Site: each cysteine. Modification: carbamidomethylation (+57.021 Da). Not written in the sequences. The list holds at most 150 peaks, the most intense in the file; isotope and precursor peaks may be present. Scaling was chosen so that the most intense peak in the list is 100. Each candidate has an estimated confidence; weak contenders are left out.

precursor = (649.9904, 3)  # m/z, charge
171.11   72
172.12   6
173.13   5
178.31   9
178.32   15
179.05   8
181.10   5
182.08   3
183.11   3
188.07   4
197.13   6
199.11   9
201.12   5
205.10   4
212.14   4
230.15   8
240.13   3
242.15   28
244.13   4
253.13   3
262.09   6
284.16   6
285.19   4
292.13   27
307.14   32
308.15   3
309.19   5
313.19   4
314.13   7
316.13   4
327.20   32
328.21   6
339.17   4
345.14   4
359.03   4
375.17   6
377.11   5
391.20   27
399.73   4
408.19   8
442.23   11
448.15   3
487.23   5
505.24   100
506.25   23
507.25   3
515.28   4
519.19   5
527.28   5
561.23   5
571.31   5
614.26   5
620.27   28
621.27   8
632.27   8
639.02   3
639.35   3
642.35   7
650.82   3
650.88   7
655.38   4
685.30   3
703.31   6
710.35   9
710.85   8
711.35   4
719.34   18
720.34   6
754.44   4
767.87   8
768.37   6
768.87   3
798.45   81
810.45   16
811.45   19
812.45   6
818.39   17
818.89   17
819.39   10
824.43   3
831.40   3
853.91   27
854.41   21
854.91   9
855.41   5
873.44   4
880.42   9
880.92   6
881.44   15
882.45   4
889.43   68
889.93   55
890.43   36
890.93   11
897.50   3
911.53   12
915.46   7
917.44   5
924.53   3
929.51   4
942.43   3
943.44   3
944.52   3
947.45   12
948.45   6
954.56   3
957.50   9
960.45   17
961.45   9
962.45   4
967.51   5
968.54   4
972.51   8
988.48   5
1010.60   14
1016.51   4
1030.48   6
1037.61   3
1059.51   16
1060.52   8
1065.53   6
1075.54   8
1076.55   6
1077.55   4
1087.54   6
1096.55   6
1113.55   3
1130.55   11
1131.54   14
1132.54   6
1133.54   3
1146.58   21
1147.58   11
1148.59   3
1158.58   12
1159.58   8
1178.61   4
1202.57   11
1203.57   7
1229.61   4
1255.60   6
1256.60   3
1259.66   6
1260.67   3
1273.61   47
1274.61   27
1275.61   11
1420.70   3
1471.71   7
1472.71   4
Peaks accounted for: 171.11 [b2], 172.12 [b2 13C], 179.05 [y1], 181.10 [internal PT-H2O], 199.11 [internal PT], 212.14 [internal TK-H2O], 230.15 [internal TK], 242.15 [b3], 244.13 [internal AAT], 253.13 [y4++], 285.19 [a4], 307.14 [y2], 308.15 [y2 13C], 309.19 [internal PTK-H2O], 313.19 [b4], 314.13 [internal DPT], 327.20 [internal PTK], 328.21 [internal PTK 13C], 377.11 [internal TDC], 408.19 [y3], 442.23 [internal DPTK], 448.15 [internal ATDC], 487.23 [y4-H2O], 505.24 [y4], 506.25 [y4 13C], 507.25 [y4 13C2], 620.27 [y5], 621.27 [y5 13C], 710.35 [y12++], 710.85 [y12++ 13C], 711.35 [y12++ 13C2], 719.34 [y6], 720.34 [y6 13C], 767.87 [y13++], 768.37 [y13++ 13C], 768.87 [y13++ 13C2], 818.39 [y14++], 818.89 [y14++ 13C], 819.39 [y14++ 13C2], 853.91 [y15++], 854.41 [y15++ 13C], 854.91 [y15++ 13C2], 855.41 [y15++ 13C3], 880.42 [y16-H2O++], 880.92 [y16-H2O++ 13C], 889.43 [y16++], 889.93 [y16++ 13C], 890.43 [y16++ 13C2], 890.93 [y16++ 13C3], 947.45 [y8], 948.45 [y8 13C], 1075.54 [y9], 1076.55 [y9 13C], 1077.55 [y9 13C2], 1130.55 [b11], 1146.58 [y10], 1147.58 [y10 13C], 1148.59 [y10 13C2], 1229.61 [b12], 1259.66 [y11], 1260.67 [y11 13C]
Sequences that fit: {"AVAATDCIAKEVVDPTKC": 0.99}
Mods: only the fixed ones
Formula: C81H138N22O29S2
Monoisotopic mass: 1946.9441 Da
Matched intensity: 55%
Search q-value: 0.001
Protein: Alpha-2-HS-glycoprotein (AHSG, P12763)
Position in protein: 202-219
Protein's organism: Bos taurus
Neutral mass: 1946.949 Da

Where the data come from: The sample derives from Homo sapiens. The peptides result from digestion with chymotrypsin. How were the ions fragmented? By HCD.